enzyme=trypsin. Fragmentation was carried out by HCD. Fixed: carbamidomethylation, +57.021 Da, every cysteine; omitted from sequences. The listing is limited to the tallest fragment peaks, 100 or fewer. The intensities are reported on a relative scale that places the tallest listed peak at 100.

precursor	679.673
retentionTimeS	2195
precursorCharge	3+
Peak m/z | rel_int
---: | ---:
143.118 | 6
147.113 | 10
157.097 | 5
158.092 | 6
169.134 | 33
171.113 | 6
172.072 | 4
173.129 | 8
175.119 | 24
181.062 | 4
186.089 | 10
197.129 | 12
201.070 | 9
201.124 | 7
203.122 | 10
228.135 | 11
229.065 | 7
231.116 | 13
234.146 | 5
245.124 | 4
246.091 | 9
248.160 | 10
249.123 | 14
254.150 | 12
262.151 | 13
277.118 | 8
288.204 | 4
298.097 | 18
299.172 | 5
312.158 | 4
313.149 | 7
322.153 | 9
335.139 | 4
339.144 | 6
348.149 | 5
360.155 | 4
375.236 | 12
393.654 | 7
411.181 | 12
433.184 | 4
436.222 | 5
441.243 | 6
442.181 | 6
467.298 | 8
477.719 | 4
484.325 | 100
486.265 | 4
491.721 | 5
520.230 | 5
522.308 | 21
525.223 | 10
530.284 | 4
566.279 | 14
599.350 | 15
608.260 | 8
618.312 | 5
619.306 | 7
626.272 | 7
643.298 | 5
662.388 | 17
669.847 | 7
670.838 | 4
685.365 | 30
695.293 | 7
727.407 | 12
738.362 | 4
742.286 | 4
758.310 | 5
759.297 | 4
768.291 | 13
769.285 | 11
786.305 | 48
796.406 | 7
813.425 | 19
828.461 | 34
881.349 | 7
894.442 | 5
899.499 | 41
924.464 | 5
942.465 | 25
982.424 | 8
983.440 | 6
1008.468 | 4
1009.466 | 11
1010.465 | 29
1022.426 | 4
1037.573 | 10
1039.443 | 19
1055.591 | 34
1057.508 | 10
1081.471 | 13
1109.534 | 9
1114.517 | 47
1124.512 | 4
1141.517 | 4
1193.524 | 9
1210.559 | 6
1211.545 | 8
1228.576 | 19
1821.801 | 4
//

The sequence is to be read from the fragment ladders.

Taking the precursor at m/z 679.673 with its charge of 3+, we get a neutral mass of 2035.997 Da.

Start at 19.018 (water plus a proton) and follow the y series from the C-terminus:
y1 175.119: +156.101 = R
y2 288.204: +113.085 = L/I
y4 484.325: +196.121 = tentatively P + V, order unknown
y5 599.350: +115.025 = D
y6 727.407: +128.057 = Q
y7 828.461: +101.054 = T
y8 899.499: +71.038 = A
y 1055.591: +156.092 = tentatively R, or G + V, order unknown
Last y -> MH+ (whole peptide): 981.41 = unidentified residues

Reading the b ions from the N-terminus, with a proton (1.007) as the start:
b2 298.097: +297.090 = tentatively C(+57.02) + H, order unknown
b3 411.181: +113.084 = L/I
b4 525.223: +114.042 = N
b5 626.272: +101.049 = T
b6 786.305: +160.033 = C(+57.02)
b8 982.424: +196.119 = tentatively P + V, order unknown
b9 1039.443: +57.019 = G

Between the cleavages of b 1039.443 and y 899.499, by the precursor mass: 99.07 = V

These steps get as far as [297.090]LNTC[196.119]GVATQD[196.121]LR, leaving the gaps open. Mass does not tell L from I, so L stands for either.

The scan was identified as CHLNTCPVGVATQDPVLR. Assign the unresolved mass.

297.090: C[Carbamidomethyl]H, 297.090 by calculation
196.119: PV, 196.121 by calculation
196.121: PV, 196.121 by calculation
Whole peptide: calculated 2035.993 Da, measured 2035.997.

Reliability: almost certain, 99%
Fragment assignments:
143.118  internal-VA-CO
157.097  internal-VG
158.092  y1-NH3
169.134  internal-PV-CO
171.113  internal-VA
175.119  y1
197.129  internal-PV
228.135  internal-LN
254.150  internal-PVG
288.204  y2
298.097  b2
312.158  internal-DPV
393.654  b6++
411.181  b3
433.184  b7-H2O++
441.243  y8-H2O++
442.181  b7++
467.298  y4-NH3
484.325  y4
491.721  b8++
520.230  b9++
525.223  b4
599.350  y5
608.260  b5-H2O
626.272  b5
727.407  y6
758.310  a6
768.291  b6-H2O
769.285  b6-NH3
786.305  b6
828.461  y7
899.499  y8
982.424  b8
1022.426  b9-NH3
1037.573  y10-H2O
1039.443  b9
1055.591  y10